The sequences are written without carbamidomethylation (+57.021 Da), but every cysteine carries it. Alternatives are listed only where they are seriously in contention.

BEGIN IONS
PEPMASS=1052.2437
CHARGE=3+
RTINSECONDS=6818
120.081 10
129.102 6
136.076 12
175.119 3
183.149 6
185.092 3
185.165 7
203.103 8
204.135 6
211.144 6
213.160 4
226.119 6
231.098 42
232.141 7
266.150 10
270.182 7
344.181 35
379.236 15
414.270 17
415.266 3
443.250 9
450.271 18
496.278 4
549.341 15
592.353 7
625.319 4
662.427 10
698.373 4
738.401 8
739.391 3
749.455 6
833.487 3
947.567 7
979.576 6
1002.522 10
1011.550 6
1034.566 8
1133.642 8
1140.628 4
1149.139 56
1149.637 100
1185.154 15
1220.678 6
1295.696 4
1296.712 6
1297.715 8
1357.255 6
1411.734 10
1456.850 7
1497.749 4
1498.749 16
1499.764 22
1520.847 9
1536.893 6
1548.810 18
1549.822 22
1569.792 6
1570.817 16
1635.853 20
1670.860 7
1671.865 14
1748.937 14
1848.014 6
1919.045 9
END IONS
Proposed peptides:
#1 TELVTTAAAPPALAVLSPEDIDKILETFTK (highly likely)
Modifications: none; Molecular formula: C143H236N32O47; Theoretical neutral mass: 3153.7061 Da; Matched intensity: 61%; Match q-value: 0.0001; Protein: RRM domain-containing protein (A0A3Q7EXW0); Protein positions: 20-49; Stretches of unproven order: T1-E2, T5-A9, P10-L13, P18-D22, K23-I24, T27-K30
Annotated peaks: 496.278 [y4]; 625.319 [y5 +E]; 738.401 [y6 +L]; 979.576 [y8 +KI]; 1548.810 [y13]; 1635.853 [y14 +S]; 1748.937 [y15 +L]; 1848.014 [y16 +V]; 1919.045 [y17 +A]; 1149.139 [y21^2]; 231.098 [b2 +TE]; 344.181 [b3 +L]; 443.250 [b4 +V]; 129.102 [y1-H2O]; 833.487 [y7-H2O]; 1140.628 [y21-NH3^2]; 1297.715 [y25-NH3^2]; 698.373 [b7-H2O]; 1034.566 [b11-H2O]; 203.103 [a2]; 266.150 [internal-APP]; 379.236 [internal-PPAL]; 450.271 [internal-PPALA]; 549.341 [internal-PPALAV]; 120.081 [F immonium]; 1149.637 [y21^2 M+1]; 1549.822 [y13 M+1]

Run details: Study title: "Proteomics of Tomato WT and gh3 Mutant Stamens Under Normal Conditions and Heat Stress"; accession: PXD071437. Species sampled: Solanum lycopersicum. Proteomes of tomato Micro-Tom wild type and gh3 mutant stamens are compared. Stamens from 10 mm buds were sampled under normal conditions and after 5 days of heat stress. The design tests genotype and heat effects. Conditions of this sample: strain: Micro-Tom; material: stamens from 10 mm floral buds. Protease: trypsin. Mass spectrometer used: Q Exactive.